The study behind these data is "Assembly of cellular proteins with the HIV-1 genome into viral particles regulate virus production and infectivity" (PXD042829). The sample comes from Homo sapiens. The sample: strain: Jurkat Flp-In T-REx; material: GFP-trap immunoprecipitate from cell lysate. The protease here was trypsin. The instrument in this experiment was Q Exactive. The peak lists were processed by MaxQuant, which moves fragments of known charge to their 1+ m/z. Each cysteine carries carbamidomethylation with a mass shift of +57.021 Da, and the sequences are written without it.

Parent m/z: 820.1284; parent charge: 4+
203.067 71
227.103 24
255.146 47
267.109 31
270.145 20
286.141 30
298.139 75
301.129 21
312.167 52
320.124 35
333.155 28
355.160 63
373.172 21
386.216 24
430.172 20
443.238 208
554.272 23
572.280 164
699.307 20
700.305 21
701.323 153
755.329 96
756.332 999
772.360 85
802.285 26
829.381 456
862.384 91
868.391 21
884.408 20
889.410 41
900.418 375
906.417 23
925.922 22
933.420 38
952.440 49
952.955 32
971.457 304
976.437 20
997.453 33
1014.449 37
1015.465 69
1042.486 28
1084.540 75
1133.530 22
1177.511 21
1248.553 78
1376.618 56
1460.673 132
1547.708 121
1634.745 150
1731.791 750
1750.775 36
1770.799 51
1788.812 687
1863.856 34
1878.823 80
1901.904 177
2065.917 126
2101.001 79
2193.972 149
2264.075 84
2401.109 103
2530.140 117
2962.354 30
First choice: DSLGDFIEHYAQLGPSSPEQLAAGAEEGGGPR, carrying a sodium ion in place of a proton (+21.982 Da) at an undetermined site [good, 90%]
Source protein: Transcriptional regulator protein Pur-beta (PURB, Q96QR8)
Taxon: Homo sapiens
Neutral mass: 3276.484 Da
Fragment annotation:
- 1731.791: y18
- 1788.812: y19
- 829.381: y9
- 900.418: y10
- 971.457: y11
- 443.238: y5
- 1901.904: y20
- 572.280: y6
- 701.323: y7
- 1634.745: y17
- 2193.972: b20
- 1460.673: y15
- 2065.917: b19
- 1547.708: y16
- 2530.140: y25
- 2401.109: y24
- 755.329: y8-NH3
- 772.360: y8
- 2264.075: y23
- 2101.001: y22
- 1248.553: b11
- 1084.540: y12
- 298.139: b3-H2O
- 203.067: b2
- 355.160: b4-H2O
- 1376.618: b12
- 312.167: y3-NH3
- 1770.799: y19-H2O
- 255.146: y2-NH3
- 1014.449: b9
- 320.124: int(GDF)
- 267.109: int(EH)
- 286.141: int(LGD)
- 2962.354: y29
- 1042.486: y22-NH3^2
- 386.216: y4
- 554.272: y6-H2O
- 1177.511: b10
- 301.129: int(HY)
- 373.172: b4
- 430.172: int(EHY)